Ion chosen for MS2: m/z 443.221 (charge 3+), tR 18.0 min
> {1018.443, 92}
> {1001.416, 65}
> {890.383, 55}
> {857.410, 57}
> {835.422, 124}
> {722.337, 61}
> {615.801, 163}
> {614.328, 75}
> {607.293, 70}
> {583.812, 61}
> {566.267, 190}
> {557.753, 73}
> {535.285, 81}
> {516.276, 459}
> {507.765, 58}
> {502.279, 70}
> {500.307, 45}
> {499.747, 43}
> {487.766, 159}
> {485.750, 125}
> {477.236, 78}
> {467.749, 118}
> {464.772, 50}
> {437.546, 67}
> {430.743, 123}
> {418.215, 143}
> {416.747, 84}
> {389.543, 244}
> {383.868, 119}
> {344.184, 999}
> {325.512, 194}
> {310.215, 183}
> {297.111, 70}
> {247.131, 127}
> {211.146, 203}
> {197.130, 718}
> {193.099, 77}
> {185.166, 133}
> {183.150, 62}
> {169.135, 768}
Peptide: PVIQERHNGYD [99%]
Formula: C57H86N18O19 | Intensity explained: 50% | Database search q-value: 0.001 | Observed mass: 1326.641 Da | Order not shown by the fragments: E5-H7, Y10-D11
Fragment assignments:
> {1018.443, 92} <y8>
> {1001.416, 65} <y8-NH3>
> {890.383, 55} <y7>
> {857.410, 57} <?>
> {835.422, 124} <?>
> {722.337, 61} <?>
> {615.801, 163} <y10²⁺>
> {614.328, 75} <?>
> {607.293, 70} <y10-NH3²⁺>
> {583.812, 61} <?>
> {566.267, 190} <y9²⁺>
> {557.753, 73} <y9-NH3²⁺>
> {535.285, 81} <?>
> {516.276, 459} <b9²⁺>
> {507.765, 58} <b9-NH3²⁺>
> {502.279, 70} <?>
> {500.307, 45} <?>
> {499.747, 43} <?>
> {487.766, 159} <b8²⁺>
> {485.750, 125} <?>
> {477.236, 78} <?>
> {467.749, 118} <?>
> {464.772, 50} <?>
> {437.546, 67} <precursor-NH3³⁺>
> {430.743, 123} <b7²⁺>
> {418.215, 143} <?>
> {416.747, 84} <?>
> {389.543, 244} <?>
> {383.868, 119} <?>
> {344.184, 999} <?>
> {325.512, 194} <?>
> {310.215, 183} <b3>
> {297.111, 70} <y2>
> {247.131, 127} <?>
> {211.146, 203} <?>
> {197.130, 718} <b2>
> {193.099, 77} <?>
> {185.166, 133} <?>
> {183.150, 62} <?>
> {169.135, 768} <a2>

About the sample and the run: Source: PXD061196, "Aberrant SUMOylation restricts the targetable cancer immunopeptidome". Sample origin: Homo sapiens. Cells lysed in 1% CHAPS; HLA-A/B/C complexes immunopurified with W6/32 antibody, peptides eluted with 1% TFA, C18 desalted; nano-LC-MS/MS data-dependent acquisition on Orbitrap, unspecific Byonic search with netMHCpan binding assignment. Experimental condition: strain: Karpas-1106P; material: cells (cell line); health: primary mediastinal large B-cell lymphoma; extract: HLA class-I bound peptides (W6/32 immunopurification). Was there a digestion step? No, the peptides were measured without protease treatment. MS2 spectra: HCD, acquired on Q Exactive.